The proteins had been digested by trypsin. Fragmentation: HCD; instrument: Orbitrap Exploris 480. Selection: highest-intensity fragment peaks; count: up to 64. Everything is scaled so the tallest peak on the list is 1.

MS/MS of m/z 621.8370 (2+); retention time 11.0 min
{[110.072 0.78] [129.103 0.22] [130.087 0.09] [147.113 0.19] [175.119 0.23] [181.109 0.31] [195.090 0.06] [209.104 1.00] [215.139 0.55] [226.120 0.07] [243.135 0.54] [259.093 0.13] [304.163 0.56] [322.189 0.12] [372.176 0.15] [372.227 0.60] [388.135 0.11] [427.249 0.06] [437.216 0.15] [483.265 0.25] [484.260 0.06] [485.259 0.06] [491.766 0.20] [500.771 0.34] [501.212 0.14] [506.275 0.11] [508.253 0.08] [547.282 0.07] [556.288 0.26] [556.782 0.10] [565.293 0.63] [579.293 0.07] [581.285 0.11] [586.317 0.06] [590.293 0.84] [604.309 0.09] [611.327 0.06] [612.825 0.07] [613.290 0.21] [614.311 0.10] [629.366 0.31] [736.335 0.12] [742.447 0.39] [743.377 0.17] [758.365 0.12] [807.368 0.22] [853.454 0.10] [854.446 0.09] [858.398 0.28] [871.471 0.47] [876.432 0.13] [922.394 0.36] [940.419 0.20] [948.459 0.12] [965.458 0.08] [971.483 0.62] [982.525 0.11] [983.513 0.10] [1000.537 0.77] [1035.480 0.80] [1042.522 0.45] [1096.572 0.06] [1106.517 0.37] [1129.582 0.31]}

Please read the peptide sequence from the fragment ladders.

The uncharged mass of the precursor at m/z 621.8370 (2+) is 1241.659 Da.

y series, C-terminal end first, starting from the mass of water plus a proton (19.018):
y1 147.113: +128.095 = K
y3 372.227: +225.114 = possibly P + Q (order not shown)
y5 629.366: +257.139 = possibly E + K, or R + T (order not shown)
y6 742.447: +113.081 = L/I
y8 1000.537: +258.090 = maybe E + E
y9 1129.582: +129.045 = E
End of the y ladder to MH+: 113.08 = L/I

Stepping through the b ions from the N-terminus, beginning from a proton (1.007):
b2 243.135: +242.128 = possibly E + L/I, or K + N (order not shown)
b3 372.176: +129.041 = E
b4 501.212: +129.036 = E
b5 614.311: +113.099 = L/I
b? 1096.572: +482.261 = an open gap
From the last b ion to the whole peptide (MH+ - H2O): 128.08 = K

So far the sequence reads LEEEL{257.139}{225.114}K, with masses in place of the unread parts. Read L as L or I.

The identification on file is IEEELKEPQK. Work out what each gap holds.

The gap of 257.139 is KE, calculated 257.138.
The gap of 225.114 is PQ, calculated 225.111.
Whole peptide: calculated 1241.650 Da, measured 1241.659.

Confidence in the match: confident
Interpreted peaks:
mz,ion
129.103,y1-18
130.087,y1-17
147.113,y1
215.139,a2
243.135,b2
372.176,b3
372.227,y3
388.135,internal EEE
427.249,y7-18^2
483.265,y4-18
491.766,y8-18^2
500.771,y8^2
501.212,b4
556.288,y9-18^2
556.782,y9-17^2
565.293,y9^2
612.825,parent-18^2
614.311,b5
629.366,y5
742.447,y6
982.525,y8-18
983.513,y8-17
1000.537,y8
1096.572,b9
1129.582,y9
Likely co-fragmented peptide: HALDAAM[Oxidation]VDER, 2+, precursor 622.29. Ions: y1 175.119, b2 209.104, y2 304.163, b3 322.189, b4 437.216, b5 508.253, b6 579.293, y6 736.335, y7 807.368, y8 922.394, b9 940.419, y9 1035.480, y10 1106.517